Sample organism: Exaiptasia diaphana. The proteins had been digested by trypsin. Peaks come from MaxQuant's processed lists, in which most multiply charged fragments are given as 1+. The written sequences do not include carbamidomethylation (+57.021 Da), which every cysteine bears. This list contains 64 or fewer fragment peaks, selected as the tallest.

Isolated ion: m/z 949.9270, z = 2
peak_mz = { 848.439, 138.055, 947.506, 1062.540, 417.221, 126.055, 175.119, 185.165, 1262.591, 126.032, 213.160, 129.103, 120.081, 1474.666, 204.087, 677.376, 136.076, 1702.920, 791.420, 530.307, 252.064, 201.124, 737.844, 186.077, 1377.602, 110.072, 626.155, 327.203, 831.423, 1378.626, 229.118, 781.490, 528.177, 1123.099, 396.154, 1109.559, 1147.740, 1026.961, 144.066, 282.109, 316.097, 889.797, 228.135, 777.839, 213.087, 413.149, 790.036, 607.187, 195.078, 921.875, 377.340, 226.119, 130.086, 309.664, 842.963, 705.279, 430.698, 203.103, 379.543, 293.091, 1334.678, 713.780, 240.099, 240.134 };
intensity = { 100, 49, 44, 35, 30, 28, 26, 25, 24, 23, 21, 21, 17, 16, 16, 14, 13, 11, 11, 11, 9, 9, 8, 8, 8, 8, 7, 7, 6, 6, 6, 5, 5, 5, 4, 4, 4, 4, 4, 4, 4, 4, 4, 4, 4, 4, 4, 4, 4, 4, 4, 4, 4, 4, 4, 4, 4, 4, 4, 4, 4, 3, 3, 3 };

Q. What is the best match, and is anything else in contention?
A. VINPDS[+79.9663]MDVGNFINQR [near certain]

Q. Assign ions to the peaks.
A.
120.081	immonium F
175.119	y(1)
185.165	a(2)
213.087	internal-PD
213.160	b(2)
228.135	internal-IN
327.203	b(3)
417.221	y(3)
530.307	y(4)
626.155	internal-PDS[+79.9663]MD
677.376	y(5)
737.844	y(13)-H3PO4²⁺
791.420	y(6)
848.439	y(7)
947.506	y(8)
1062.540	y(9)
1262.591	y(11)-H3PO4
1474.666	y(13)-H3PO4

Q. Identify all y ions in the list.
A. y1, y3, y4, y5, y6, y7, y8 and y9.

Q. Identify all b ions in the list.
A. b2 and b3.